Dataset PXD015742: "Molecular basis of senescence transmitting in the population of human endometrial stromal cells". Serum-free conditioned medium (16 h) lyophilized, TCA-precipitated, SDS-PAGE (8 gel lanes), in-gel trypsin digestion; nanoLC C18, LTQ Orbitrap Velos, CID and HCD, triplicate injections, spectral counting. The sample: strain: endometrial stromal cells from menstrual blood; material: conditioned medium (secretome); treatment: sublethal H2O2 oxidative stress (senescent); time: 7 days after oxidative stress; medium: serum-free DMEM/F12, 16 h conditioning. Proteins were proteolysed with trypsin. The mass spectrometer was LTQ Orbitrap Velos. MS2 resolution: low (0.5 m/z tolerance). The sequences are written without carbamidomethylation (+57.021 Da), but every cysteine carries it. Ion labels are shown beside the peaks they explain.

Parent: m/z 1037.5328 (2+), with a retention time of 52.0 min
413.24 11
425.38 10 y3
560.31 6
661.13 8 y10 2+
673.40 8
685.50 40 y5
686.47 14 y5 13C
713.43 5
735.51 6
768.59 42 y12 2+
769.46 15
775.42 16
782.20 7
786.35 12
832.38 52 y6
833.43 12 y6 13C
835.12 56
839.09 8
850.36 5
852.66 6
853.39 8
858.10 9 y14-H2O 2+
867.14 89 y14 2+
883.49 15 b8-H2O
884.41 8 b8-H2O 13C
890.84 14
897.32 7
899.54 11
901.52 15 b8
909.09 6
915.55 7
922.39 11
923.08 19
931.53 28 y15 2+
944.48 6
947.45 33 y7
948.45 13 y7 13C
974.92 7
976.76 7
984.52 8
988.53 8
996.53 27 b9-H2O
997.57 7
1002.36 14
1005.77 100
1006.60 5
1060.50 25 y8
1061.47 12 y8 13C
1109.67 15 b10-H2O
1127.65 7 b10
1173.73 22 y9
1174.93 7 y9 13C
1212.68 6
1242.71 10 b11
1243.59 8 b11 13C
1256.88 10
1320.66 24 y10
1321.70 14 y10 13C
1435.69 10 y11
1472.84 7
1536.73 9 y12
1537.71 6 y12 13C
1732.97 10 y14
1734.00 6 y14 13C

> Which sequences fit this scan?
LVEPVTDFLLDM[Oxidation]PYHIR (prob. 99%)

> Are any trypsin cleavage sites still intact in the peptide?
There are none.

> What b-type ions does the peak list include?
b8, b10 and b11.